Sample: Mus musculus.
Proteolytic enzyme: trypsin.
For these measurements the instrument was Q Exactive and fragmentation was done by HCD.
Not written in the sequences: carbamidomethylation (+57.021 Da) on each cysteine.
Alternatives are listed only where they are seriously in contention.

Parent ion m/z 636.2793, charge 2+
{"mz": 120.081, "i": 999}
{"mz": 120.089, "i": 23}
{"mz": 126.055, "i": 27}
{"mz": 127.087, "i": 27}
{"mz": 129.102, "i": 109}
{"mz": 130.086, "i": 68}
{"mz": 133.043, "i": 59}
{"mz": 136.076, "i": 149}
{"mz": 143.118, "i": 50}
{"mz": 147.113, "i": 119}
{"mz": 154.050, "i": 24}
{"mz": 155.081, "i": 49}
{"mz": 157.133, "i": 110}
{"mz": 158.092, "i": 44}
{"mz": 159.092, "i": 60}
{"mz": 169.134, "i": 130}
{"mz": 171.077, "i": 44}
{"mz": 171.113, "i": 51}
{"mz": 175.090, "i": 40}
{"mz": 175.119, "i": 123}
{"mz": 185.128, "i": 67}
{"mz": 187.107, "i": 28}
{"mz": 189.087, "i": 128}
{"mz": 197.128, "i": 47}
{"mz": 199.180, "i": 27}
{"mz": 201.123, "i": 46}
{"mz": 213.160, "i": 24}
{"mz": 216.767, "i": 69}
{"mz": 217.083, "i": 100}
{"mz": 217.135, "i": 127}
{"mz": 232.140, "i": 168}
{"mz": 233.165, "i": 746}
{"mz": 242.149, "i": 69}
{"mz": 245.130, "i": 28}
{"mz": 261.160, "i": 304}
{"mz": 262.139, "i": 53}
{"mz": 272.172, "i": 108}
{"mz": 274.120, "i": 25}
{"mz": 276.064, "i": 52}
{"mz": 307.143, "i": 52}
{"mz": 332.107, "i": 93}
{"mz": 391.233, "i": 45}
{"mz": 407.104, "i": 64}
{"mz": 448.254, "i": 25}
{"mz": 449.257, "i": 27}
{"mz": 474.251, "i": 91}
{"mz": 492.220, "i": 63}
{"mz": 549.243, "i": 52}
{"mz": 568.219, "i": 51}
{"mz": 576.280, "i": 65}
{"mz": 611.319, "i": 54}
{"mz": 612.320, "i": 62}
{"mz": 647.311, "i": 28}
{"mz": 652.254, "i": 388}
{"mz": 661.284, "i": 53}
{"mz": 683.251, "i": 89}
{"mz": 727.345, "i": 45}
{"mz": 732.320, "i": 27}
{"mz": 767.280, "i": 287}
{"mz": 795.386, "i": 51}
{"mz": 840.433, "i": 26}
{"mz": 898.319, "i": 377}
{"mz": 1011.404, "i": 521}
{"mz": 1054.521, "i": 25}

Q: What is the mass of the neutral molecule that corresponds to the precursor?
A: The neutral mass is 1270.544 Da, from (m/z − 1.00728) × 2.

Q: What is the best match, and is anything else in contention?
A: FILMDCMEGR [0.99]

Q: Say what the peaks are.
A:
120.08: F immonium
133.04: C(cam) immonium
158.09: y1-NH3
175.12: y1
217.14: internal LM-CO
232.14: y2
233.17: a2
245.13: internal LM
261.16: b2
276.06: internal DC
407.10: internal MDC
492.22: y4
652.25: y5
767.28: y6
898.32: y7
1011.40: y8
Probably co-isolated: SEDVLDYGPFK (2+, m/z 635.30): y1 147.11, b2 217.08, b3 332.11, y3 391.23, y4 448.25, y5 611.32